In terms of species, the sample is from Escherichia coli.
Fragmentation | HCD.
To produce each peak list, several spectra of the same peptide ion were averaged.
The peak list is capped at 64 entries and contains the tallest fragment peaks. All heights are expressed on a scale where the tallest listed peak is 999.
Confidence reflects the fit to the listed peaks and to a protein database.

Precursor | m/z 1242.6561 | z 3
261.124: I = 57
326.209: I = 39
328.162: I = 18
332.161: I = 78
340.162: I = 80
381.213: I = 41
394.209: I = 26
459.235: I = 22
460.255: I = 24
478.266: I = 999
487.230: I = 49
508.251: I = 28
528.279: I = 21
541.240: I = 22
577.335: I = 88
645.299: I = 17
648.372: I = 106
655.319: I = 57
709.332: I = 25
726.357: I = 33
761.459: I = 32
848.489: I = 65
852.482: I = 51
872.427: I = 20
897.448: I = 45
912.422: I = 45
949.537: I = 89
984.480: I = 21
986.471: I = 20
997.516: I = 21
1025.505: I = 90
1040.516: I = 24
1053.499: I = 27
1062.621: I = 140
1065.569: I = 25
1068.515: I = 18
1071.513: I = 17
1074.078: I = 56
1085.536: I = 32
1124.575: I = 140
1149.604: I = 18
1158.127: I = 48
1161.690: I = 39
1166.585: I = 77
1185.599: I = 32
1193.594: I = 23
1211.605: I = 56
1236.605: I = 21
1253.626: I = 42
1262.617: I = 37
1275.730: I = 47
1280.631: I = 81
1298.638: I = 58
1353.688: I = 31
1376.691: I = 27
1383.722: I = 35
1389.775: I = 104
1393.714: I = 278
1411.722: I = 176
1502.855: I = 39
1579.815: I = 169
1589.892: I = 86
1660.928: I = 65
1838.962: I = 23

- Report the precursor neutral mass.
  3724.946 Da, calculated as (m/z − 1.00728) × 3.

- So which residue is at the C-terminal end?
  It is lysine (K).

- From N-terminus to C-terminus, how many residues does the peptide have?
  Length: 35 residues.

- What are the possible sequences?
  NLPDTSFHLVSSIPAPQNFASLNNVLTSIAVPYAK
Match probability: 99%

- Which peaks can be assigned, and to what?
  y4+: 478.266
b13-H2O+: 1393.714
b13+: 1411.722
b15+: 1579.815
y10+: 1062.621
b10+: 1124.575
y6+: 648.372
y13+: 1389.775
b9+: 1025.505
y9+: 949.537
y5+: 577.335
y15+: 1589.892
b12-H2O+: 1280.631
internal-PQN: 340.162
internal-PYA: 332.161
y8+: 848.489
y16+: 1660.928
b12+: 1298.638
internal-PAPQNF: 655.319
internal-PY: 261.124
b11+: 1211.605
y20++: 1074.078
internal-PQNF: 487.230
y22++: 1158.127
y12+: 1275.730
b8+: 912.422
y3+: 381.213
y14+: 1502.855
y11+: 1161.690
a13+: 1383.722
y7+: 761.459
internal-PAPQN: 508.251
internal-PAPQ: 394.209
y20-NH3++: 1065.569
y4-H2O+: 460.255
b11-H2O+: 1193.594
a9+: 997.516
y22-NH3++: 1149.604
internal-NNV: 328.162
internal-PQNFAS: 645.299

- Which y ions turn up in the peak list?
  y3, y4, y5, y6, y7, y8, y9, y10, y11, y12, y13, y14, y15, y16, y20 and y22.

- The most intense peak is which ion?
  Ion: y4+. m/z: 478.266. Corresponds to the last 4 residues (PYAK), charge 1+.

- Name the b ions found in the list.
  b8, b9, b10, b11, b12, b13 and b15.

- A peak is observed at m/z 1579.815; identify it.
  The peak at m/z 1579.815 comes from b15+, that is, the first 15 residues (NLPDTSFHLVSSIPA), charge 1+.